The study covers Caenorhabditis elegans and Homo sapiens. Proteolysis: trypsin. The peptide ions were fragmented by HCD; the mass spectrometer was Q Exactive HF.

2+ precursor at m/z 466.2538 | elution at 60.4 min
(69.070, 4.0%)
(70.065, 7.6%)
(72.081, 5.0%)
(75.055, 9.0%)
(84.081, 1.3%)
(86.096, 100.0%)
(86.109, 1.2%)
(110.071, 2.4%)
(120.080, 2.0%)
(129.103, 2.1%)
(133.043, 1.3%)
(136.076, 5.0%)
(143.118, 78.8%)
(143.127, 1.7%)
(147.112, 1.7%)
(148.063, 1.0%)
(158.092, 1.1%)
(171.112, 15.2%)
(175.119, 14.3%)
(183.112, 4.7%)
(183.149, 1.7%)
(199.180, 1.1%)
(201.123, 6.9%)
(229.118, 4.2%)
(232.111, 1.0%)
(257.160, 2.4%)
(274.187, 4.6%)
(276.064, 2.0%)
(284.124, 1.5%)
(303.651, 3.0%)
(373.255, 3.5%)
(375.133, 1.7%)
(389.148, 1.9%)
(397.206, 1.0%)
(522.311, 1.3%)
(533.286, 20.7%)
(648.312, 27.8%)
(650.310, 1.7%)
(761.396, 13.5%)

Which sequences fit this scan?
GIIDC[+57.0215]VVR (very strong, 99%)

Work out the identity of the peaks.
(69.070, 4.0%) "?"
(70.065, 7.6%) "?"
(72.081, 5.0%) "V immonium"
(75.055, 9.0%) "?"
(84.081, 1.3%) "?"
(86.096, 100.0%) "L/I immonium"
(86.109, 1.2%) "?"
(110.071, 2.4%) "?"
(120.080, 2.0%) "?"
(129.103, 2.1%) "?"
(133.043, 1.3%) "C(cam) immonium"
(136.076, 5.0%) "?"
(143.118, 78.8%) "a2"
(143.127, 1.7%) "?"
(147.112, 1.7%) "?"
(148.063, 1.0%) "?"
(158.092, 1.1%) "y1-NH3"
(171.112, 15.2%) "b2"
(175.119, 14.3%) "y1"
(183.112, 4.7%) "?"
(183.149, 1.7%) "?"
(199.180, 1.1%) "?"
(201.123, 6.9%) "int(ID-CO)"
(229.118, 4.2%) "int(ID)"
(232.111, 1.0%) "?"
(257.160, 2.4%) "y2-NH3"
(274.187, 4.6%) "y2"
(276.064, 2.0%) "int(DC[+57.0215])"
(284.124, 1.5%) "?"
(303.651, 3.0%) "?"
(373.255, 3.5%) "y3"
(375.133, 1.7%) "int(DC[+57.0215]V)"
(389.148, 1.9%) "int(IDC[+57.0215])"
(397.206, 1.0%) "?"
(522.311, 1.3%) "?"
(533.286, 20.7%) "y4"
(648.312, 27.8%) "y5"
(650.310, 1.7%) "?"
(761.396, 13.5%) "y6"

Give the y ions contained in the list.
y1, y2, y3, y4, y5 and y6.

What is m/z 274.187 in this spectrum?
The annotation at m/z 274.187 is y2, which stands for the last 2 residues (VR), charge 1+.

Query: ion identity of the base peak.
The peak at m/z 86.096 belongs to L/I immonium, i.e. the immonium ion of leucine or isoleucine.